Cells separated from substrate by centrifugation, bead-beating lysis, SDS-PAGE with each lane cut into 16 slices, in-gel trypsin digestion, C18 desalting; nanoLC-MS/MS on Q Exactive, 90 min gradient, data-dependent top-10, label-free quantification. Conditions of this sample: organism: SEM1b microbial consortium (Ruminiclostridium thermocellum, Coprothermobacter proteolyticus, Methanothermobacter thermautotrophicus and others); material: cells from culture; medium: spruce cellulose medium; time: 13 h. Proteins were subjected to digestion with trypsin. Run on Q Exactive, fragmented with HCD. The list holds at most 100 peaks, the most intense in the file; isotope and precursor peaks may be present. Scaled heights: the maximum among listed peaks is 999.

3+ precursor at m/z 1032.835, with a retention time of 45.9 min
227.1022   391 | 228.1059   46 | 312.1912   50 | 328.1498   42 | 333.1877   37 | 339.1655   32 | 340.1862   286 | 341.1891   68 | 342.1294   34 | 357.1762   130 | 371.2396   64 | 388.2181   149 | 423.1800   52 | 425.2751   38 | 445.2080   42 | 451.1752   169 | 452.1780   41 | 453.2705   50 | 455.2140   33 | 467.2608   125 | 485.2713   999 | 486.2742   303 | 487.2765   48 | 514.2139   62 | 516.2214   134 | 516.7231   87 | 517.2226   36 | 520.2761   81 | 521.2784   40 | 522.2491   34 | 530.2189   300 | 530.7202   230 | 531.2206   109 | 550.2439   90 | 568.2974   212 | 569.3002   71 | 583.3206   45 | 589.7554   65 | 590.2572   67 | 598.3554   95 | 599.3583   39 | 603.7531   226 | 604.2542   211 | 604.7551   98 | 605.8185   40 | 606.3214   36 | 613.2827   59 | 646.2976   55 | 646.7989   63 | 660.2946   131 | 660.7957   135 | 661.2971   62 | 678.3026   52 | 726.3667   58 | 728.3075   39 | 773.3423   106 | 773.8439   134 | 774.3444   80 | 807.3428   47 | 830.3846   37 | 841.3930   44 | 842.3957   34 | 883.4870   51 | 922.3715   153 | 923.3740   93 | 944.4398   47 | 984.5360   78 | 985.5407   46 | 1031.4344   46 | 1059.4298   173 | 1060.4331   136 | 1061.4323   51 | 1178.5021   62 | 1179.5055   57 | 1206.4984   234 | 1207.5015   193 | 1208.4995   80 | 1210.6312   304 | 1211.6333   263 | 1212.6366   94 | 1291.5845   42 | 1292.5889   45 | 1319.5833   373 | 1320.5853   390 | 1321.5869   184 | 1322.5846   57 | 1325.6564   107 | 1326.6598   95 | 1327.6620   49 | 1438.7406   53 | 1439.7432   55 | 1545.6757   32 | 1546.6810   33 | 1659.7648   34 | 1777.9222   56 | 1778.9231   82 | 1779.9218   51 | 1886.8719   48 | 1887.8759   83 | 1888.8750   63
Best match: C(pyrocam)GLHVQEDHFIPEIIDPETGEVLPPGSK (0.70)
Precursor neutral mass: 3095.483 Da
Marked peaks:
int. PE	227.1022
int. PE iso1	228.1059
int. PET	328.1498
int. PPGS	339.1655
int. IPE	340.1862
int. IPE iso1	341.1891
int. DPE	342.1294
int. VQE	357.1762
y4	388.2181
a4	423.1800
b4	451.1752
b4 iso1	452.1780
int. IPEI	453.2705
int. IDPE	455.2140
y5-H2O	467.2608
y5	485.2713
y5 iso1	486.2742
y5 iso2	487.2765
int. PETGE	514.2139
a5	522.2491
b9^2	530.2189
b9^2 iso1	530.7202
b9^2 iso2	531.2206
b5	550.2439
int. PEIID	568.2974
int. PEIID iso1	569.3002
y6	598.3554
y6 iso1	599.3583
b10^2	603.7531
b10^2 iso1	604.2542
b10^2 iso2	604.7551
y12^2	605.8185
y12^2 iso1	606.3214
int. PETGEV	613.2827
b11^2	660.2946
b11^2 iso1	660.7957
b11^2 iso2	661.2971
b6	678.3026
b13^2	773.3423
b13^2 iso1	773.8439
b13^2 iso2	774.3444
b7	807.3428
y9	883.4870
b8	922.3715
b8 iso1	923.3740
y10	984.5360
y10 iso1	985.5407
a9	1031.4344
b9	1059.4298
b9 iso1	1060.4331
b9 iso2	1061.4323
a10	1178.5021
a10 iso1	1179.5055
b10	1206.4984
b10 iso1	1207.5015
b10 iso2	1208.4995
y12	1210.6312
y12 iso1	1211.6333
y12 iso2	1212.6366
a11	1291.5845
a11 iso1	1292.5889
b11	1319.5833
b11 iso1	1320.5853
b11 iso2	1321.5869
b11 iso3	1322.5846
y13	1325.6564
y13 iso1	1326.6598
y13 iso2	1327.6620
y14	1438.7406
y26-H2O^2	1439.7432
b13	1545.6757
b13 iso1	1546.6810
y17	1777.9222
y17 iso1	1778.9231
y17 iso2	1779.9218
b16	1886.8719
b16 iso1	1887.8759
b16 iso2	1888.8750